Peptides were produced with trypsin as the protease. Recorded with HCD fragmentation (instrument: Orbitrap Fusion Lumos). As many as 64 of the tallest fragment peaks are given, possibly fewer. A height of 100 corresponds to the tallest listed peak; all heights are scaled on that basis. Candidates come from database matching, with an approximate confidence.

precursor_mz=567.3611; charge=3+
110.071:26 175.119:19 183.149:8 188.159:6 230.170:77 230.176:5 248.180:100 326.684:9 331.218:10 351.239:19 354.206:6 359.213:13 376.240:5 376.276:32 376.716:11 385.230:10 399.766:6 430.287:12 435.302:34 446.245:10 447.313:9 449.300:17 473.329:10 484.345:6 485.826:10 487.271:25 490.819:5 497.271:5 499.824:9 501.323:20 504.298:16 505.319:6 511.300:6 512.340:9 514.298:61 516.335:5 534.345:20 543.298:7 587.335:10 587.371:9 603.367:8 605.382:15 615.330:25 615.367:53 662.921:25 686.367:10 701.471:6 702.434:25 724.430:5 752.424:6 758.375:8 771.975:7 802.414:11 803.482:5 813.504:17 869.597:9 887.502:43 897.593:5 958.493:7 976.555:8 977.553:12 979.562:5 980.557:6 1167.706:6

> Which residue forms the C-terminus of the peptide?
Lysine (K)

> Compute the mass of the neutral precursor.
With 1.00728 as the proton mass, (m/z − 1.00728) × 3 = 1699.061 Da.

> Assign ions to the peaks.
230.170 -> cleaved tag; 376.276 -> y1; 702.434 -> y5; 534.345 -> y3; 351.239 -> b3^2+; 449.300 -> b5^2+; 605.382 -> y4; 430.287 -> y2-NH3; 869.597 -> a5; 447.313 -> y2; 587.371 -> y4-H2O; 499.824 -> b6^2+; 399.766 -> b4^2+; 701.471 -> b3; 516.335 -> y3-H2O; 803.482 -> y6; 897.593 -> b5; 490.819 -> b6-H2O^2+

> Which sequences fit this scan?
1. [+229.1629]-K[+229.1629]GGPVTPASAK[+229.1629]	secure